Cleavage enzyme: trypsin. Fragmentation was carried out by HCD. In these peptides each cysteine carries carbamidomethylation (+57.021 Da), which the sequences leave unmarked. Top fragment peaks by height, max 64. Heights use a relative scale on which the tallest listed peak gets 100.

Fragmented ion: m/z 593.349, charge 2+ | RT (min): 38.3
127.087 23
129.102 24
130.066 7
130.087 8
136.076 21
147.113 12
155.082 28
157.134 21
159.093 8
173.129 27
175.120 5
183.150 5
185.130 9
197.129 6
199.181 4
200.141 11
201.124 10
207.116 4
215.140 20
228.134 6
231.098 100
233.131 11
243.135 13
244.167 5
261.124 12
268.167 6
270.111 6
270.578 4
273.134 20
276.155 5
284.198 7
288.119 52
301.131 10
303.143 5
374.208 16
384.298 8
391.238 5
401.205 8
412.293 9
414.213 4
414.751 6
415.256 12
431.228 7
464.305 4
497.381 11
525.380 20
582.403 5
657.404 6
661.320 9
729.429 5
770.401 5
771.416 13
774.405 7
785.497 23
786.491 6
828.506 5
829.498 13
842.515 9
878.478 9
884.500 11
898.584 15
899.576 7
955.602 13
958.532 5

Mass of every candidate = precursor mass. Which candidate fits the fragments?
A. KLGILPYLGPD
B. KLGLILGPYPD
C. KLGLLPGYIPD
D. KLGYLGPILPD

A; KLGILPYLGPD. Looking at matched b and y ions, we get 10 for A, 6 for B, 7 for C and 4 for D.

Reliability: very strong
Ions assigned: 231.098 [y2]; 288.119 [y3]; 401.205 [y4]; 661.320 [y6]; 774.405 [y7]; 412.293 [b4]; 525.380 [b5]; 785.497 [b7]; 898.584 [b8]; 955.602 [b9]; 270.111 [y3-H2O]; 384.298 [a4]; 497.381 [a5]; 268.167 [int(LGP)]; 284.198 [int(LGI)]; 374.208 [int(LPY)]; 431.228 [int(PYLG)]; 136.076 [imm. Y]